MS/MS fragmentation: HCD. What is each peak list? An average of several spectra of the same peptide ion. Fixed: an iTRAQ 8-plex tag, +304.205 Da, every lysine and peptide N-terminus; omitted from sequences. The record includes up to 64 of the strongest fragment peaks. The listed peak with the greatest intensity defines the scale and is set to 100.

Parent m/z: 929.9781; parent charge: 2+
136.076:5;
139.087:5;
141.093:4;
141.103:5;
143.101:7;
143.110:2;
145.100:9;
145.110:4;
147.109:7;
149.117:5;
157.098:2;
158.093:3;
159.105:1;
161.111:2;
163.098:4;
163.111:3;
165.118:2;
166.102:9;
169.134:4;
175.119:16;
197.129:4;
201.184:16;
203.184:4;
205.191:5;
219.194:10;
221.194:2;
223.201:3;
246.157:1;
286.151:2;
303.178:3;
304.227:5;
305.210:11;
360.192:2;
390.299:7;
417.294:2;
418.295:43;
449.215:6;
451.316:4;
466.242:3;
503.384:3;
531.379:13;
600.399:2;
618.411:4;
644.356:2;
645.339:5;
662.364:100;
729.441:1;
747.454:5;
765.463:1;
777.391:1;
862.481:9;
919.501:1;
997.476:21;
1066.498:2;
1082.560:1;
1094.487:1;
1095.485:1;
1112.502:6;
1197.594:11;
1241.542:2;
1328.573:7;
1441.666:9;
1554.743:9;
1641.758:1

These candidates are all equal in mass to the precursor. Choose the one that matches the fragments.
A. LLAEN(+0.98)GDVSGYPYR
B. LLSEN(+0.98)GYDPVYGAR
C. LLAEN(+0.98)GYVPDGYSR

Option B. Number of matched b and y ions: 5 for A, 19 for B and 5 for C.

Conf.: 0.99
What each peak is:
- 662.364: y6
- 418.295: b1
- 997.476: y9
- 175.119: y1
- 531.379: b2
- 305.210: tag ion
- 1197.594: b8
- 1441.666: y13
- 862.481: b5
- 1328.573: y12
- 390.299: a1
- 1112.502: y10
- 449.215: y4-17
- 136.076: Y immonium
- 645.339: y6-17
- 747.454: b4
- 169.134: PV-28 internal
- 197.129: PV internal
- 618.411: b3
- 303.178: y3
- 158.093: y1-17
- 466.242: y4
- 503.384: a2
- 1241.542: y11
- 286.151: y3-17
- 600.399: b3-18
- 360.192: PVY internal
- 1095.485: y10-17
- 729.441: b4-18
- 246.157: y2
- 777.391: y7
- 919.501: b6
- 1094.487: y10-18
- 1082.560: b7